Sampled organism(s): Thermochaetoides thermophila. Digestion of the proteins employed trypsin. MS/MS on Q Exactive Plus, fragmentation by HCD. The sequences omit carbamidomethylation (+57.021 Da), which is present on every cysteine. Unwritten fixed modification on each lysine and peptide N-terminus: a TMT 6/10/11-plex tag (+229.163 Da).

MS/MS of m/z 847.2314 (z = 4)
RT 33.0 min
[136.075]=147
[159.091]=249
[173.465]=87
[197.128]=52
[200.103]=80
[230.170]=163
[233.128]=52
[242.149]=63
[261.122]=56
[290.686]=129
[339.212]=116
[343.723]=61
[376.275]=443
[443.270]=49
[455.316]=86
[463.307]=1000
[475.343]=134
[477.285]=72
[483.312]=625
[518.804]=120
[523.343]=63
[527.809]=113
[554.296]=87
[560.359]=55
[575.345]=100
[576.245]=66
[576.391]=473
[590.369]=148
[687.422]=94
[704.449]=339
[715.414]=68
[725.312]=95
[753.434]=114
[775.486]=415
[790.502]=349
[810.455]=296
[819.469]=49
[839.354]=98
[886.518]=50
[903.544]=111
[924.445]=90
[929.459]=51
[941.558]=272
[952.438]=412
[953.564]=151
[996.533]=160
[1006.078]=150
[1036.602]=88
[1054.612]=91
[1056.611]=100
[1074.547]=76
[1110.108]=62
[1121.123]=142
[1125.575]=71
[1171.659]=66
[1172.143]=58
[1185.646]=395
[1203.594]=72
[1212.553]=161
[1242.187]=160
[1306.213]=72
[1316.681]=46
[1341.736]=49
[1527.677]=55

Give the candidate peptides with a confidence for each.
1. GPVPPLYTLEDLKETEELQAQISK, 0.99

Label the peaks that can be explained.
| m/z | ion |
|---|---|
| 376.275 | y1 |
| 463.307 | y2 |
| 576.391 | y3 |
| 704.449 | y4 |
| 775.486 | y5 |
| 903.544 | y6 |
| 1110.108 | y15++ |
| 483.312 | b3 |
| 790.502 | b6 |
| 953.564 | b7 |
| 1054.612 | b8 |
| 941.558 | b13++ |
| 1006.078 | b14++ |
| 1056.611 | b15++ |
| 1121.123 | b16++ |
| 1185.646 | b17++ |
| 1242.187 | b18++ |
| 1306.213 | b19++ |
| 1341.736 | b20++ |
| 687.422 | y4-NH3 |
| 343.723 | y4-H2O++ |
| 886.518 | y6-NH3 |
| 443.270 | y6-H2O++ |
| 1036.602 | b8-H2O |
| 455.316 | a3 |
| 197.128 | PV internal |
| 200.103 | QA internal |
| 242.149 | LQ internal |
| 715.414 | EDLK internal |
| 136.075 | immonium Y |
| 230.170 | intact tag |

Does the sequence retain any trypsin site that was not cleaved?
The chain stayed uncut after K13, which makes 1.

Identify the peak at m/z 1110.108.
Peak at m/z 1110.108, assigned y15++: the last 15 residues (EDLKETEELQAQISK), charge 2+.

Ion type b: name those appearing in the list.
b3, b6, b7, b8, b13, b14, b15, b16, b17, b18, b19 and b20.